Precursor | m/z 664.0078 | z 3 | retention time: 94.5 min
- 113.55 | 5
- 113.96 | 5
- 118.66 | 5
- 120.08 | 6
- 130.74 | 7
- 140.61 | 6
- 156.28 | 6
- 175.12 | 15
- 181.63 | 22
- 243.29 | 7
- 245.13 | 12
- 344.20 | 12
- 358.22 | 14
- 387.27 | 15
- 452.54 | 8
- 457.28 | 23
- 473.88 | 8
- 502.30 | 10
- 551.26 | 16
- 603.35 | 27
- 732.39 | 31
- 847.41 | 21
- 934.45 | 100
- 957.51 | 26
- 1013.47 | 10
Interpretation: VPFIVTENGVSDETDVIR - 99%
Modified residues: none
Formula: C87H140N22O31
Mass error: -2.0 ppm
Intensity explained: 75%
Neutral mass: 1989.002 Da
Ion assignments: 175.12 -> y1, 387.27 -> y3, 502.30 -> y4, 603.35 -> y5, 732.39 -> y6, 847.41 -> y7, 934.45 -> y8, 344.20 -> b3, 457.28 -> b4, 957.51 -> b9, 245.13 -> internal-PF, 358.22 -> internal-PFI, 120.08 -> F immonium

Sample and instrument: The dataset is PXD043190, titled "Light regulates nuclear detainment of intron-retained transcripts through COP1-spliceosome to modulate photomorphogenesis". Organism(s): Arabidopsis thaliana. Peptides were generated by digestion with trypsin. Instrument: Orbitrap Fusion (fragmentation by HCD).